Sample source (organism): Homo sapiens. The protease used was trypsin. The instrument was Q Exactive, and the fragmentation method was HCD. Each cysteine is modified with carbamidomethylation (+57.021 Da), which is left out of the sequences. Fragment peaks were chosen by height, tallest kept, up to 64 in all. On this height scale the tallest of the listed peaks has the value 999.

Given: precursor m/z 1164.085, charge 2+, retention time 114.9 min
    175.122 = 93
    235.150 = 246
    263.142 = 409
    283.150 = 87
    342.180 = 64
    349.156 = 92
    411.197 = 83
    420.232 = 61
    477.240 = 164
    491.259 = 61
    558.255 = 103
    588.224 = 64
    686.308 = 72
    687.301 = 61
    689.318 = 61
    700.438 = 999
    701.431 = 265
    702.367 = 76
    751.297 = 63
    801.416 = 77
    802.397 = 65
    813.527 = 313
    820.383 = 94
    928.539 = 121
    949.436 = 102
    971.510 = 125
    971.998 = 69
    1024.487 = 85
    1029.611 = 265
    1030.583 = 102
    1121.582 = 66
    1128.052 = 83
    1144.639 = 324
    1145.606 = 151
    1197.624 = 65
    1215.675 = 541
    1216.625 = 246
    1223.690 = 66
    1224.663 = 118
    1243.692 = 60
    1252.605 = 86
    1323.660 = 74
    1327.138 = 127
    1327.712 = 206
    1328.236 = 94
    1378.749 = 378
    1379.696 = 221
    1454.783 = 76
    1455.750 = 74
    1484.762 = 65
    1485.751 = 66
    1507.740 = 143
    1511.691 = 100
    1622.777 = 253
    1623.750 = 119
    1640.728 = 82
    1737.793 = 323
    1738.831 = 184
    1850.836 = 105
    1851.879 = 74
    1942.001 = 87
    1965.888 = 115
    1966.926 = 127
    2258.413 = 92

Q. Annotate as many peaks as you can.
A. y1+ = 175.122, a2+ = 235.150, b2+ = 263.142, b4+ = 477.240, y6+ = 700.438, y7+ = 813.527, b7+ = 820.383, y8+ = 928.539, b8+ = 949.436, y18-NH3++ = 1024.487, y9+ = 1029.611, y10+ = 1144.639, y11-H2O+ = 1197.624, y11+ = 1215.675, y12+ = 1378.749, y13+ = 1507.740, y14+ = 1622.777, y15+ = 1737.793

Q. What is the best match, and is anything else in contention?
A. YVVDLDDEYADTDIPTTLIR
Probability correct: 0.99

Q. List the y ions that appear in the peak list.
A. y1, y6, y7, y8, y9, y10, y11, y12, y13, y14 and y15.

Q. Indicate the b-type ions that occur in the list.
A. b2, b4, b7 and b8.

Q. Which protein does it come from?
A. Protein Red (IK, Q13123), residues 239 to 258.

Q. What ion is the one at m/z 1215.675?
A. Assignment for m/z 1215.675: y11+, i.e. the last 11 residues (ADTDIPTTLIR), charge 1+.